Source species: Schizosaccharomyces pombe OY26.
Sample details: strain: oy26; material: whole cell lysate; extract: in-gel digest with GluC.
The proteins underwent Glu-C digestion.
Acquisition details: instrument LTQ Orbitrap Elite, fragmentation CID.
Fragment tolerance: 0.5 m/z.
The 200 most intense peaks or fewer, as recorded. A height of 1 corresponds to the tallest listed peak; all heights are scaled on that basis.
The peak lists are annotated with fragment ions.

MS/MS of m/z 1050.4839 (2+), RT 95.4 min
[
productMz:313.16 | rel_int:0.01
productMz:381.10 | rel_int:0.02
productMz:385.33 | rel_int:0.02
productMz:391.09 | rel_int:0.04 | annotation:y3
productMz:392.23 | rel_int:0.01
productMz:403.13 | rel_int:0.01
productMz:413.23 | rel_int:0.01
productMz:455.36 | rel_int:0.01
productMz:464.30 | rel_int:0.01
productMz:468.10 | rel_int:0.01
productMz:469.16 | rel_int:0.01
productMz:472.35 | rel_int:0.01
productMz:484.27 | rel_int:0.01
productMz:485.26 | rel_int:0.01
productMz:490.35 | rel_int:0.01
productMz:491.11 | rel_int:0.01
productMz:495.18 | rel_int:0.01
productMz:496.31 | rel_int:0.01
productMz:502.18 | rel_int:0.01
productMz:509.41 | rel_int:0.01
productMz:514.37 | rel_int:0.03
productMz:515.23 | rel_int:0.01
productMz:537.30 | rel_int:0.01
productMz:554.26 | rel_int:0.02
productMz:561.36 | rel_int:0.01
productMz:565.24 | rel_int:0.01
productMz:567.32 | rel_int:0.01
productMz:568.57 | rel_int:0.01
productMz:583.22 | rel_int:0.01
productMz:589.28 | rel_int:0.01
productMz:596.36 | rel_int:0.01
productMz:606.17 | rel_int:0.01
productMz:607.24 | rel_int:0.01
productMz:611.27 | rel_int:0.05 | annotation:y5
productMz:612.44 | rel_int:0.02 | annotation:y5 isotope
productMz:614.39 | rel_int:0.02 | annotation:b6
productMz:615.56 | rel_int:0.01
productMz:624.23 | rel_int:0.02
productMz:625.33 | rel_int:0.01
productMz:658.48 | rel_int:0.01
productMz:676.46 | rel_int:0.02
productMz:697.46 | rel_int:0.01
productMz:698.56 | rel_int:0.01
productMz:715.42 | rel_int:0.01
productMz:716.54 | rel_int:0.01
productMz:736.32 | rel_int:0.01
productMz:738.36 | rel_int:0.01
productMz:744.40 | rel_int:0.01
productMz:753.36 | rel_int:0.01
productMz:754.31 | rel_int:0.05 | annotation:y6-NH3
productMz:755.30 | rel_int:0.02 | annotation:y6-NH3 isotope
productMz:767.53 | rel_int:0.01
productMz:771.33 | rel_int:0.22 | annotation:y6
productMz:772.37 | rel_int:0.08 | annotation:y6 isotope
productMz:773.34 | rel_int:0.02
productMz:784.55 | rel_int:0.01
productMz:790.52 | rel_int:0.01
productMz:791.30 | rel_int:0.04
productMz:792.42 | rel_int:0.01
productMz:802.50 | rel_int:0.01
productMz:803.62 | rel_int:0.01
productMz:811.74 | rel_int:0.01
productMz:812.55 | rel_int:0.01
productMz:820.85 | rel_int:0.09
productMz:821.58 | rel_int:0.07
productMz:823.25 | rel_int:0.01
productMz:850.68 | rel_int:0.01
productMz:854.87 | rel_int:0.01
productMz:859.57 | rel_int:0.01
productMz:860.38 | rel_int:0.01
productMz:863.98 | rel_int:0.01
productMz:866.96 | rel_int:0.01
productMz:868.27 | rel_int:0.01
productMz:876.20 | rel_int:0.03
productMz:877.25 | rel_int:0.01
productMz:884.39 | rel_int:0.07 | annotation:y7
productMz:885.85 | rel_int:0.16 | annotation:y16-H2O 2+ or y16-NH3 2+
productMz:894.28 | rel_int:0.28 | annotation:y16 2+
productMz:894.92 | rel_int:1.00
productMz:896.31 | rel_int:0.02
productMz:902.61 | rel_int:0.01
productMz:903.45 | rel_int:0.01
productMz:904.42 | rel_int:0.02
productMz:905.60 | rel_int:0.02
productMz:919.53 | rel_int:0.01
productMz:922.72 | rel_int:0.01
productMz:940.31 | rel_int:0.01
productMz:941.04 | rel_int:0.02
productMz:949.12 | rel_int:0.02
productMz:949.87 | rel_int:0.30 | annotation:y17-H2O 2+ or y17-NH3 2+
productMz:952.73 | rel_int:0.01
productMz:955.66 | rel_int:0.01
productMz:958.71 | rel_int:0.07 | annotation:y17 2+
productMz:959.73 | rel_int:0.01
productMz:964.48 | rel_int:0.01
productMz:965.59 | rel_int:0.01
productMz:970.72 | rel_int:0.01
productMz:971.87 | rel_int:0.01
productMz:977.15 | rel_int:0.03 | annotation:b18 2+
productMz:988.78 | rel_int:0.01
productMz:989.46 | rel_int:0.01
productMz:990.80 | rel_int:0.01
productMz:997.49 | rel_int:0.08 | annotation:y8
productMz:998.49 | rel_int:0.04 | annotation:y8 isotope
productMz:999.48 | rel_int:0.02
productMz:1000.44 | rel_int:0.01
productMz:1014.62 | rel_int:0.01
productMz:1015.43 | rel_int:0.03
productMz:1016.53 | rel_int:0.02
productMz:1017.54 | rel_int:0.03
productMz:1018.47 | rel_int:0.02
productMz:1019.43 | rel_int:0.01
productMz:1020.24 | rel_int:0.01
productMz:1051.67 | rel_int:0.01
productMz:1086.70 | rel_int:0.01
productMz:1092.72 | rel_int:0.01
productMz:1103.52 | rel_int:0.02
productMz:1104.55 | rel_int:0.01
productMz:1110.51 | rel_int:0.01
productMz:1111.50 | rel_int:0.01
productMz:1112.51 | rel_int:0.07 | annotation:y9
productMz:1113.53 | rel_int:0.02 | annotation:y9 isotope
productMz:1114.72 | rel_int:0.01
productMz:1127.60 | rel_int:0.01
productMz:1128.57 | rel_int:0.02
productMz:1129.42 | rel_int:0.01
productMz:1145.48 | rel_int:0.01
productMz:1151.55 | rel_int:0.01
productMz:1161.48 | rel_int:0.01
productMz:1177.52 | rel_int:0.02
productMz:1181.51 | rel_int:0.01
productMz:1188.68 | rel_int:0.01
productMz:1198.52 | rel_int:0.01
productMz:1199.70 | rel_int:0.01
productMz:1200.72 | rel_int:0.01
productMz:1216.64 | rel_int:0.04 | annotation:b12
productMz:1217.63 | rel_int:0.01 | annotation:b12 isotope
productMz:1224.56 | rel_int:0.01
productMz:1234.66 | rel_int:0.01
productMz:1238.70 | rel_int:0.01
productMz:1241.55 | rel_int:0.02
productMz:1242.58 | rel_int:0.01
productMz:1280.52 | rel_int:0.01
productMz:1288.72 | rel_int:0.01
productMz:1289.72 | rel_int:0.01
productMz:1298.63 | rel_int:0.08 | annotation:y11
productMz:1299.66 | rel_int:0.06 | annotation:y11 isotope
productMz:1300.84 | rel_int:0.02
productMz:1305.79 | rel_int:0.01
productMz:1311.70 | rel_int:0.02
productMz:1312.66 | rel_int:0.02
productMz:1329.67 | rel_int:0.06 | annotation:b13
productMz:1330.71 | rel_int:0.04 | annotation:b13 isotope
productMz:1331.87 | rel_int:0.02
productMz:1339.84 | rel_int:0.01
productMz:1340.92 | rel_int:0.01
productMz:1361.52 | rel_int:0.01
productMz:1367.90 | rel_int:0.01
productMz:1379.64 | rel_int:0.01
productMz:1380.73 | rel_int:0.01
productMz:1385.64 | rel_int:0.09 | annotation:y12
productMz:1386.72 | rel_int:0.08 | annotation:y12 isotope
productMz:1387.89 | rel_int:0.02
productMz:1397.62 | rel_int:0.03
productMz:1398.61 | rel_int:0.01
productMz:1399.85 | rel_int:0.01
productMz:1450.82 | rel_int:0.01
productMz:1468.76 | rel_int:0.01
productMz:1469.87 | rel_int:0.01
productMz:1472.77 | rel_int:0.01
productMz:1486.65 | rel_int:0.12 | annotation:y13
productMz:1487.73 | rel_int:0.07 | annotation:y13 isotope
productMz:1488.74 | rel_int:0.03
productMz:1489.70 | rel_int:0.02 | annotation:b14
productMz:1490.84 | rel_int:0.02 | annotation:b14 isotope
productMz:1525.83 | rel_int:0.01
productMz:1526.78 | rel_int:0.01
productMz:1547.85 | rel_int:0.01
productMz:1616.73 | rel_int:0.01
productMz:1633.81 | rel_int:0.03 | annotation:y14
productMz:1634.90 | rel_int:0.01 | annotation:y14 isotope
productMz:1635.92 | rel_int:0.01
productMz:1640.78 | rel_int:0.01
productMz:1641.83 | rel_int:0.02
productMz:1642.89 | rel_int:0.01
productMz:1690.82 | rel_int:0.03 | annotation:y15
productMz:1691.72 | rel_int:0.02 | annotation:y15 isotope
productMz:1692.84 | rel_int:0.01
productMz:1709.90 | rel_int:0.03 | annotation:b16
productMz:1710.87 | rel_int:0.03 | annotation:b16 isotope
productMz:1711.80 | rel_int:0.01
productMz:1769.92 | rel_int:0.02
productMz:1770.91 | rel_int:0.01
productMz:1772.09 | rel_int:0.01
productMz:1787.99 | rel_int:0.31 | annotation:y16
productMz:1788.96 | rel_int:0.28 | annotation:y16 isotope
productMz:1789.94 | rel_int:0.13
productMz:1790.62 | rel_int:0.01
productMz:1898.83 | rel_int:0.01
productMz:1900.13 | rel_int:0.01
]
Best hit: AIQPGFTSGEDLIC(cam)GYKDE (99%)
Modified residues: carbamidomethylation on C14
Chemical formula: C91H138N22O33S
Calculated mass: 2098.9517 Da
Precursor mass error: +0.7 ppm
Bonds covered: 14 of 18
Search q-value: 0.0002
Protein's organism: Schizosaccharomyces pombe